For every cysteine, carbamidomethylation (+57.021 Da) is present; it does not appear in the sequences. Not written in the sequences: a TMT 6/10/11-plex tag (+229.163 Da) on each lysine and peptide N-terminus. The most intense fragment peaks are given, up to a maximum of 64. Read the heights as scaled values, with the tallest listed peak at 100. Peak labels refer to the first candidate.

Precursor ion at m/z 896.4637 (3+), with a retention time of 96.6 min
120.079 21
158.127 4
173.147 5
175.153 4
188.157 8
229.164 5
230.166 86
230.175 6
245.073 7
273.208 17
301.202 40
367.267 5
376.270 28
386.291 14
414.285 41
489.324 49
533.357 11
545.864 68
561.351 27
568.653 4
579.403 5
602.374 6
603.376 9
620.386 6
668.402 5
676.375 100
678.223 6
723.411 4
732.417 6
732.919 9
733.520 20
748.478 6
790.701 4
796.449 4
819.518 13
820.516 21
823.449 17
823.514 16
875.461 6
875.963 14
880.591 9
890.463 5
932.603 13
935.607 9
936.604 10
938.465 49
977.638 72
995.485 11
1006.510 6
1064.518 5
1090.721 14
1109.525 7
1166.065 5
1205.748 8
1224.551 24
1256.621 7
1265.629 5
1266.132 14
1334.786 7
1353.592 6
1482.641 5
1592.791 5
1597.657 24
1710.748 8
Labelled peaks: 376.270: y1+ +K, 733.520: y2+ +K, 367.267: y2++, 880.591: y3+ +F, 977.638: y4+ +P, 489.324: y4++, 1090.721: y5+ +L, 545.864: y5++, 1205.748: y6+ +D, 603.376: y6++, 1334.786: y7+ +E, 732.417: y8++ +E, 875.461: y11++ +GND, 1006.510: y13++ +FN[Deamidated], 301.202: b1+ +A, 414.285: b2+ +L, 561.351: b3+ +F, 676.375: b4+ +D, 823.449: b5+ +F, 938.465: b6+ +N[Deamidated], 995.485: b7+ +G, 1109.525: b8+ +N, 1224.551: b9+ +D, 1353.592: b10+ +E, 1482.641: b11+ +E, 1597.657: b12+ +D, 1710.748: b13+ +L, 723.411: y8-H2O++, 273.208: a1+, 386.291: a2+, 533.357: a3+, 890.463: parent-H2O+++, 245.073: DE internal, 602.374: PFK internal, 120.079: imm F, 230.166: whole tag, 732.919: y8++ iso1
ID: ALFDFN[Deamidated]GNDEEDLPFKK
Chance of being right: 0.99
PTMs: deamidation on N6
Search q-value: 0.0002
From protein: Adapter molecule crk (Crk, Q64010)
Position in protein: 139-155
Organism: Mus musculus
Neutral mass: 2686.369 Da

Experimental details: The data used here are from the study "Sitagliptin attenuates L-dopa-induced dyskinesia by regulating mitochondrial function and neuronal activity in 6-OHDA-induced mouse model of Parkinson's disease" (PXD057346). The material is from Mus musculus. The sample: run type: fraction series; material: striatum; mixed conditions: vehicle + L-dopa and sitagliptin + L-dopa; fraction: fraction 01. Proteolysis: trypsin. The spectra come from Orbitrap Exploris 240, and fragmentation was by HCD.